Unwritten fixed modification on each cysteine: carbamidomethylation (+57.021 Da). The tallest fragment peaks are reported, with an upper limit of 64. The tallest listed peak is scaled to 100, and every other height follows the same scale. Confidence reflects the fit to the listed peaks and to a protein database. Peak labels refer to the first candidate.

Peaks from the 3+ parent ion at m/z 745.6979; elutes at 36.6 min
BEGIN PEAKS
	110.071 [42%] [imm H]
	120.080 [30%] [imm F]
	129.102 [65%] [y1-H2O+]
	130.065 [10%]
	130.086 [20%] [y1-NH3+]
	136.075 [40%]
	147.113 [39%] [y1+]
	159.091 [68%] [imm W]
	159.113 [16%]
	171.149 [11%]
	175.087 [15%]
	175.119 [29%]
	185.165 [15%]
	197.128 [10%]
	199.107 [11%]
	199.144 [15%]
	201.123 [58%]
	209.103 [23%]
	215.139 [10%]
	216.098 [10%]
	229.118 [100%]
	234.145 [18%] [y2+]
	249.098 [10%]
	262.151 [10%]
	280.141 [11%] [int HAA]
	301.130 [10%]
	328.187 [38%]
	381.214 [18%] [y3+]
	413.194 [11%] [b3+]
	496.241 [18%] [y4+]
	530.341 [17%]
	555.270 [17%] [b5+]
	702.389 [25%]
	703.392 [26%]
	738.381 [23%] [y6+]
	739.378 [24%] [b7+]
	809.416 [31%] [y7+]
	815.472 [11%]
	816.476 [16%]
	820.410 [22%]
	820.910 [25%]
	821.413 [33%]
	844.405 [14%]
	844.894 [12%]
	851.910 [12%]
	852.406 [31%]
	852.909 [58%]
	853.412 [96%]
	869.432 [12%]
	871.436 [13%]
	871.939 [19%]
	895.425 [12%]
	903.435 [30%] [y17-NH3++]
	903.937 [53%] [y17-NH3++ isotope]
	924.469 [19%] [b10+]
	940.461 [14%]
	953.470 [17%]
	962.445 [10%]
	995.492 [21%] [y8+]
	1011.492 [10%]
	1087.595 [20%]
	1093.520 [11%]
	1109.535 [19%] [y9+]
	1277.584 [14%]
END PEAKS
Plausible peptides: {"FQHAALAGGAW[Oxidation]NWANKDFSK": 0.65}

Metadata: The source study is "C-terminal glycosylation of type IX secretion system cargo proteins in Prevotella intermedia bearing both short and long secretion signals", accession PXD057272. Organism(s): Prevotella intermedia ATCC 25611 = DSM 20706. Anaerobic culture 24 h; membrane, vesicle and culture fluid fractions; partial TFMS deglycosylation; SDS-PAGE into 12 gel segments, in-gel trypsin digestion; nanoLC-MS/MS on Orbitrap Fusion Lumos with FAIMS (-25/-45 V), HCD and targeted CID. Recorded for this sample: strain: ATCC 25611; medium: brain-heart infusion and tryptic soy broth with hemin, vitamin K and cysteine; time: 24 h growth. Enzymatic digestion was performed using trypsin. Data acquired on Orbitrap Fusion Lumos.